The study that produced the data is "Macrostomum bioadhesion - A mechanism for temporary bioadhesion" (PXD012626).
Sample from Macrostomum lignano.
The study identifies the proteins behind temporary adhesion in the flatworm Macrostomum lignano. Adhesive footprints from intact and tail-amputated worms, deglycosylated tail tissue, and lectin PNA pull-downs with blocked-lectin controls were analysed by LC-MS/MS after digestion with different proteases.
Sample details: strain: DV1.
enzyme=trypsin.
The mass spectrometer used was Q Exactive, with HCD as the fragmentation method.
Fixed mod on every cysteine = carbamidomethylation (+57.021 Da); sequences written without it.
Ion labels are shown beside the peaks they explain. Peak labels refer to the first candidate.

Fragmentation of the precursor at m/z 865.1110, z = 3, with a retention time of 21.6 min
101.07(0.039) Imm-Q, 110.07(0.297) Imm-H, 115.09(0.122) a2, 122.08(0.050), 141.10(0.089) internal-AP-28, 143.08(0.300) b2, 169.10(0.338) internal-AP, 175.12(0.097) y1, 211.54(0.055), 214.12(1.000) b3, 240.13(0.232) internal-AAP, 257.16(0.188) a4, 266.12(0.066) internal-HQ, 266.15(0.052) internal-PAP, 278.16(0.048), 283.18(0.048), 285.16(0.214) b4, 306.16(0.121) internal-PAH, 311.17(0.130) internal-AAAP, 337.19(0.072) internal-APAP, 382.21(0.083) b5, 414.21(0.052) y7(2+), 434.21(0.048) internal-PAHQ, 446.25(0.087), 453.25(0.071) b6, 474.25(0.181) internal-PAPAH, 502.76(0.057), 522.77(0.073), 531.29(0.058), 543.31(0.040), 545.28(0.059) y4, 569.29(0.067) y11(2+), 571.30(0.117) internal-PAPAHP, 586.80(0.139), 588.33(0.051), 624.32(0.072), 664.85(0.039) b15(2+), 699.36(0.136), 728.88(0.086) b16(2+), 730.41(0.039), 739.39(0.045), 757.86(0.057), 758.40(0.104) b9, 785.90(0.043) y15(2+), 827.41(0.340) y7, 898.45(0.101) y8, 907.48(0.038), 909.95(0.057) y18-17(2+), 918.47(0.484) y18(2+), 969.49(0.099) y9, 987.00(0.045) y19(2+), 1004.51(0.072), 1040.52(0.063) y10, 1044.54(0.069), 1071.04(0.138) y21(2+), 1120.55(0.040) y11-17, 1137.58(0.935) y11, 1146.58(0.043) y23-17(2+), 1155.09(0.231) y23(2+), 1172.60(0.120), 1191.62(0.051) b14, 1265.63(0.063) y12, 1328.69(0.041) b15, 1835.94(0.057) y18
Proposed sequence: AAAAPAPAHPPAPAHQPAAAPNANQQR - very strong, 99%
Modified residues: none | Monoisotopic mass: 2592.3058 Da | Mass error: +2.1 ppm | Explained intensity: 84% | Cleavages seen: 17 of 26 | Observed mass: 2592.311 Da | Order not shown by the fragments: P7-A8, P10-A12, P13-A14, P21-A23, N24-Q26